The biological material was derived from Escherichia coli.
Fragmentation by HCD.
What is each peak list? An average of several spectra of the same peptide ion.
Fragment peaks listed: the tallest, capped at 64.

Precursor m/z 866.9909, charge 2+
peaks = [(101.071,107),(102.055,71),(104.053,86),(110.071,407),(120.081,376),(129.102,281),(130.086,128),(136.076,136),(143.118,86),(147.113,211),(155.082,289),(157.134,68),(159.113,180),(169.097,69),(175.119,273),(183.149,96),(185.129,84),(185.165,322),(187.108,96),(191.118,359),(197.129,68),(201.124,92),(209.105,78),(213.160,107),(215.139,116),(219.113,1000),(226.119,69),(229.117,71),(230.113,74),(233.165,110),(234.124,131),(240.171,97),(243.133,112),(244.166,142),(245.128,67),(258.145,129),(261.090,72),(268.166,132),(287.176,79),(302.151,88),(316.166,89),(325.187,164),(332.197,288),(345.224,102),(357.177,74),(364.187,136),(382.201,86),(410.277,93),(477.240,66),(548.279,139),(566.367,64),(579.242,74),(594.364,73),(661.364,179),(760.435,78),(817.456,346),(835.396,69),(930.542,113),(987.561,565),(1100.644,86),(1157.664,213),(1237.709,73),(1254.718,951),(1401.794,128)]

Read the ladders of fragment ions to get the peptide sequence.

For precursor m/z 866.9909 and charge 2+: neutral mass 1731.967 Da.

Starting from water plus a proton (19.018), the y series reads from the C-terminus:
y1 175.119: +156.101 = R
y(n) 477.240: +302.121 = a gap (residues unknown)
y(n) 548.279: +71.039 = A
y(n) 661.364: +113.085 = L/I
y(n) 760.435: +99.071 = V
y(n) 817.456: +57.021 = G
y(n) 930.542: +113.086 = L/I
y(n) 987.561: +57.019 = G
y(n) 1100.644: +113.083 = L/I
y(n) 1157.664: +57.020 = G
y(n) 1254.718: +97.054 = P
y(n) 1401.794: +147.076 = F
Whole peptide (MH+) minus the last y ion: 331.18 = a gap (residues unknown)

Start at 1.007 (a proton) and follow the b series from the N-terminus:
b2 219.113: +218.106 = tentatively A + F, order unknown
b3 332.197: +113.084 = L/I

These singly charged ions give only part of the sequence: <gap 218.106>LFPGLGLGVLA<gap 302.121>R. L stands for leucine or isoleucine, which have the same mass.

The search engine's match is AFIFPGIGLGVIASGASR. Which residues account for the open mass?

218.106: AF, 218.106 by calculation
302.121: SGAS, 302.123 by calculation
Total: 1731.967 Da calculated, 1731.967 Da from the precursor.

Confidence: 99%
Fragment assignments: 120.081 (imm. F) | 155.082 (internal PG) | 157.134 (internal IA-CO) | 175.119 (y1) | 185.129 (internal IA) | 185.165 (internal VI-CO) | 191.118 (a2) | 213.160 (internal VI) | 219.113 (b2) | 245.128 (y2-NH3) | 268.166 (internal PGI) | 302.151 (internal FPG) | 325.187 (internal PGIG) | 332.197 (b3) | 477.240 (y5) | 548.279 (y6) | 661.364 (y7) | 760.435 (y8) | 817.456 (y9) | 930.542 (y10) | 987.561 (y11) | 1100.644 (y12) | 1157.664 (y13) | 1254.718 (y14) | 1401.794 (y15)